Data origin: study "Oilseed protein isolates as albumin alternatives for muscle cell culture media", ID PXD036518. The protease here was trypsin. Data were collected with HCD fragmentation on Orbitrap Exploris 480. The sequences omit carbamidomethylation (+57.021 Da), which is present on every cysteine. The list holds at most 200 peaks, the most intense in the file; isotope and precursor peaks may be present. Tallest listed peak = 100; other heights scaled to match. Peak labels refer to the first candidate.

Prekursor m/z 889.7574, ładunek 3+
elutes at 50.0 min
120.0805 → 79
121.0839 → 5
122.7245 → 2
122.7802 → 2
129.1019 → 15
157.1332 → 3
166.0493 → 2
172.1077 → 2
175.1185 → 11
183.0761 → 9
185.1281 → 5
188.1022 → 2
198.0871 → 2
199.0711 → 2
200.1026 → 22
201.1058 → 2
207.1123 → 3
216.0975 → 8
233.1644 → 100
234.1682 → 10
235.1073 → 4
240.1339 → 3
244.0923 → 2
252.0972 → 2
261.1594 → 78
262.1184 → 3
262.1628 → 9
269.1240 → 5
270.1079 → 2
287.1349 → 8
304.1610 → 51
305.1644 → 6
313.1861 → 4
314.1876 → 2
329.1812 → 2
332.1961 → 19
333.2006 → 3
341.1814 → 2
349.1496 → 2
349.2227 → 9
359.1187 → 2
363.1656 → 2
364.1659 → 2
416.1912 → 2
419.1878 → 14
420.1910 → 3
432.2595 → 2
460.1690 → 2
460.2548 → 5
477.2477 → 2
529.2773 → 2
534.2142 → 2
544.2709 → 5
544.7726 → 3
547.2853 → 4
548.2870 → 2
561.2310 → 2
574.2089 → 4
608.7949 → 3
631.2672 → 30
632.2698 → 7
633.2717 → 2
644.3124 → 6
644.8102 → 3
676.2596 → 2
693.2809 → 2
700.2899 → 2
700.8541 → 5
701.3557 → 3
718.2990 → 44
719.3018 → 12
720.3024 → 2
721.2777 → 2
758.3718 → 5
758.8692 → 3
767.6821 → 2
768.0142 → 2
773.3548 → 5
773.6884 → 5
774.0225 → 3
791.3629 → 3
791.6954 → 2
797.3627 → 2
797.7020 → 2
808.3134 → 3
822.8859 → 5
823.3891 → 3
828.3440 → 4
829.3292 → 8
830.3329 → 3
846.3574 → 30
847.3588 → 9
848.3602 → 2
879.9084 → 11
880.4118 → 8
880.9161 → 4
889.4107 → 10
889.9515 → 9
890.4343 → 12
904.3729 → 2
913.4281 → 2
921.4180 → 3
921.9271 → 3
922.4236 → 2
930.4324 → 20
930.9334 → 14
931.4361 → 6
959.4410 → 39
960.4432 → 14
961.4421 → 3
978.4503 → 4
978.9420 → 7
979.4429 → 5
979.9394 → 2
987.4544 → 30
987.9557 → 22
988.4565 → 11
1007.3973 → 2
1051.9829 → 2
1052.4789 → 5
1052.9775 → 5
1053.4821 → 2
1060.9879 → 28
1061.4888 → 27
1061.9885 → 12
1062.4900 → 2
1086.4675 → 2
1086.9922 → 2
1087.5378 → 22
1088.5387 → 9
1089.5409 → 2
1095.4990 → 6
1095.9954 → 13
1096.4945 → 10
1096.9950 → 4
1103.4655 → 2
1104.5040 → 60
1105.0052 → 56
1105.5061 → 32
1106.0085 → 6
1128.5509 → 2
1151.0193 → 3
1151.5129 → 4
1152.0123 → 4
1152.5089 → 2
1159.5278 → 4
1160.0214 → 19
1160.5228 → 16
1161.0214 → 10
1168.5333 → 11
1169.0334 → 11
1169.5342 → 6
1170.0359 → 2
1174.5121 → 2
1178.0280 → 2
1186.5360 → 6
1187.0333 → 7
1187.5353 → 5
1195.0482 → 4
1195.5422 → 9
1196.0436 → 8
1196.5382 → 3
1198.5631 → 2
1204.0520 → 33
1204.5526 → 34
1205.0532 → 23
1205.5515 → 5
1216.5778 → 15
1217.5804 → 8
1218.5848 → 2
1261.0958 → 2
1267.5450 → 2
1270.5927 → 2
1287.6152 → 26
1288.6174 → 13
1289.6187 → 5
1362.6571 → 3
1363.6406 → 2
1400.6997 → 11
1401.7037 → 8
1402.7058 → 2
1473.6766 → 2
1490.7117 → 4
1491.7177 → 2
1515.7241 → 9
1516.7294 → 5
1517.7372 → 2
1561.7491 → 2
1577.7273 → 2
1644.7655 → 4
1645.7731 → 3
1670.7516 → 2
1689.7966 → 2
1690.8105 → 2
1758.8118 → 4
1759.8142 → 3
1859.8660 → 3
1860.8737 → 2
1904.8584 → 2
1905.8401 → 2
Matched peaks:
mz,ion
175.1185,y1
304.1610,y2
419.1878,y3
534.2142,y4
631.2672,y5
718.2990,y6
846.3574,y7
959.4410,y8
1087.5378,y9
544.2709,y9++
1216.5778,y10
608.7949,y10++
1287.6152,y11
644.3124,y11++
1400.6997,y12
700.8541,y12++
1515.7241,y13
758.3718,y13++
1644.7655,y14
822.8859,y14++
1758.8118,y15
879.9084,y15++
1859.8660,y16
930.4324,y16++
987.4544,y17++
1060.9879,y18++
1104.5040,y19++
1168.5333,y20++
1204.0520,y21++
261.1594,b2
332.1961,b3
460.2548,b4
547.2853,b5
287.1349,y2-NH3
700.2899,y6-H2O
828.3440,y7-H2O
829.3292,y7-NH3
1198.5631,y10-H2O
1270.5927,y11-NH3
978.4503,y17-H2O++
978.9420,y17-NH3++
1051.9829,y18-H2O++
1052.4789,y18-NH3++
1095.4990,y19-H2O++
1095.9954,y19-NH3++
1159.5278,y20-H2O++
1160.0214,y20-NH3++
1195.0482,y21-H2O++
1195.5422,y21-NH3++
529.2773,b5-H2O
233.1644,a2
432.2595,a4
157.1332,internal LA-CO
172.1077,internal AQ-CO
185.1281,internal LA
188.1022,internal QS-CO
198.0871,internal QS-H2O
200.1026,internal AQ
207.1123,internal SF-CO
216.0975,internal QS
235.1073,internal SF
244.0923,internal NE
262.1184,internal FN
313.1861,internal LAQ
329.1812,internal AEK
349.1496,internal SFN
359.1187,internal NED
363.1656,internal QSF
460.1690,internal TNED
120.0805,imm. F
121.0839,imm. F iso1
201.1058,internal AQ iso1
234.1682,a2 iso1
262.1628,b2 iso1
305.1644,y2 iso1
314.1876,internal LAQ iso1
333.2006,b3 iso1
420.1910,y3 iso1
544.7726,y9++ iso1
548.2870,b5 iso1
632.2698,y5 iso1
633.2717,y5 iso2
644.8102,y11++ iso1
701.3557,y12++ iso1
719.3018,y6 iso1
720.3024,y6 iso2
758.8692,y13++ iso1
823.3891,y14++ iso1
830.3329,y7-NH3 iso1
847.3588,y7 iso1
848.3602,y7 iso2
880.4118,y15++ iso1
880.9161,y15++ iso2
930.9334,y16++ iso1
931.4361,y16++ iso2
960.4432,y8 iso1
961.4421,y8 iso2
979.4429,y17-NH3++ iso1
979.9394,y17-NH3++ iso2
987.9557,y17++ iso1
988.4565,y17++ iso2
1052.9775,y18-NH3++ iso1
1053.4821,y18-NH3++ iso2
1061.4888,y18++ iso1
1061.9885,y18++ iso2
1062.4900,y18++ iso3
1088.5387,y9 iso1
1089.5409,y9 iso2
1096.4945,y19-NH3++ iso1
1096.9950,y19-NH3++ iso2
1105.0052,y19++ iso1
1105.5061,y19++ iso2
1106.0085,y19++ iso3
1160.5228,y20-NH3++ iso1
1161.0214,y20-NH3++ iso2
1169.0334,y20++ iso1
1169.5342,y20++ iso2
1170.0359,y20++ iso3
1196.0436,y21-NH3++ iso1
1196.5382,y21-NH3++ iso2
1204.5526,y21++ iso1
1205.0532,y21++ iso2
1205.5515,y21++ iso3
1217.5804,y10 iso1
1218.5848,y10 iso2
1288.6174,y11 iso1
1289.6187,y11 iso2
1401.7037,y12 iso1
1402.7058,y12 iso2
1516.7294,y13 iso1
1517.7372,y13 iso2
1645.7731,y14 iso1
1759.8142,y15 iso1
1860.8737,y16 iso1
Call: FLAQSFNTNEDIAEKLQSPDDER, 99%
Mods: none
Mass error: +1.6 ppm
Matched intensity: 87%
Source protein: Glycinin G4 (GY4, P02858)
Taxon: Glycine max
Precursor neutral mass: 2666.250 Da
Peptide ends: one end was not made by the enzyme
Order not fixed by the main ion series: F1-L2